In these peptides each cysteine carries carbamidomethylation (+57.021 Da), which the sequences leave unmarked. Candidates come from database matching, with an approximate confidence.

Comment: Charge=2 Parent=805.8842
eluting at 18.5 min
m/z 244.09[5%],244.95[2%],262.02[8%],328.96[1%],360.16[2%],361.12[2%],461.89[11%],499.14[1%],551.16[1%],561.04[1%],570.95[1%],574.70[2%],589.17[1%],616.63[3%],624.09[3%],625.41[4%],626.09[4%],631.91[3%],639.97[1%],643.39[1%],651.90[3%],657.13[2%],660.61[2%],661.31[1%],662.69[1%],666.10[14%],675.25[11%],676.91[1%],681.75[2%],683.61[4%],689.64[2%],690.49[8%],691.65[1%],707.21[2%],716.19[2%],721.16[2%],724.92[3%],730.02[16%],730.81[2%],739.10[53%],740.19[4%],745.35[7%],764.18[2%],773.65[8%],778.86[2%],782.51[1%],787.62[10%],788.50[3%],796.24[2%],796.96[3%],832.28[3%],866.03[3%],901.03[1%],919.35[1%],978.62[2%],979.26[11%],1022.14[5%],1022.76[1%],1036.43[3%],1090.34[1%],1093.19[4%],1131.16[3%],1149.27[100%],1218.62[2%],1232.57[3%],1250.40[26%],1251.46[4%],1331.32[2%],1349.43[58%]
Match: MVEGTARSM[+15.9949]GITVQD (very strong)
Mods: oxidation on M9
Monoisotopic mass: 1609.7440 Da
Matched intensity: 71%
Species: Trichococcus patagoniensis
Order not fixed by the main ion series: M1-V2, E3-T5
Fragment annotation:
1149.27 b11
1349.43 b13
739.10 b14++
1250.40 b12
666.10 b13-H2O++
979.26 b9
461.89 y4
675.25 b13++
690.49 y13++
262.02 y2
745.35 b7
1022.14 y9
1093.19 y10
1232.57 b12-H2O
832.28 b8
1036.43 b10
866.03 y8
1331.32 b13-H2O

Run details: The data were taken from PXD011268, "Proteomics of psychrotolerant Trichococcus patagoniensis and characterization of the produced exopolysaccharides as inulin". organism=Trichococcus patagoniensis. The sample: strain: DSM 18806T; material: cells; treatment: growth at 0 °C; extract: French press lysate, in-gel tryptic digest; fraction: gel slice d. Digestion protease: trypsin. Peptides were fragmented with CID and the spectra were recorded on LTQ Orbitrap. The fragment scans are low resolution (about ±0.5 m/z).